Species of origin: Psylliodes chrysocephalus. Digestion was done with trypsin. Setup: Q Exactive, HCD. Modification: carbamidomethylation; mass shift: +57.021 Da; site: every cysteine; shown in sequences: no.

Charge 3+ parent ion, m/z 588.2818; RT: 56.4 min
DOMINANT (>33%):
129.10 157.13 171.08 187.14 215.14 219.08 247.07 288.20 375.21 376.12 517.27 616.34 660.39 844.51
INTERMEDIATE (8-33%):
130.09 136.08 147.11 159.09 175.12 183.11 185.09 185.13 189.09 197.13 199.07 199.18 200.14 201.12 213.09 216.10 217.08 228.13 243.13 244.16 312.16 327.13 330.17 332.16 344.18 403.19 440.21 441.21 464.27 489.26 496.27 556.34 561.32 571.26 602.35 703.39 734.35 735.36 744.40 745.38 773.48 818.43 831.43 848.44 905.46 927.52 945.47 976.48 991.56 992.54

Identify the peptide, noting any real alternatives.
DMEISELNSQVNDLR
Match probability: 99%

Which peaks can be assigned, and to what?
219.08 = a2 | 288.20 = y2 | 616.34 = y5 | 376.12 = b3 | 247.07 = b2 | 517.27 = y4 | 831.43 = y7 | 744.40 = y6 | 175.12 = y1 | 945.47 = y8 | 312.16 = internal-EIS-18 | 330.17 = internal-EIS
Likely also present: ALM(ox)ALVTEALK (2+), giving 147.11 = y1 | 185.13 = b2 | 332.16 = b3 | 561.32 = y5 | 660.39 = y6 | 773.48 = y7 | 844.51 = y8 | 991.56 = y9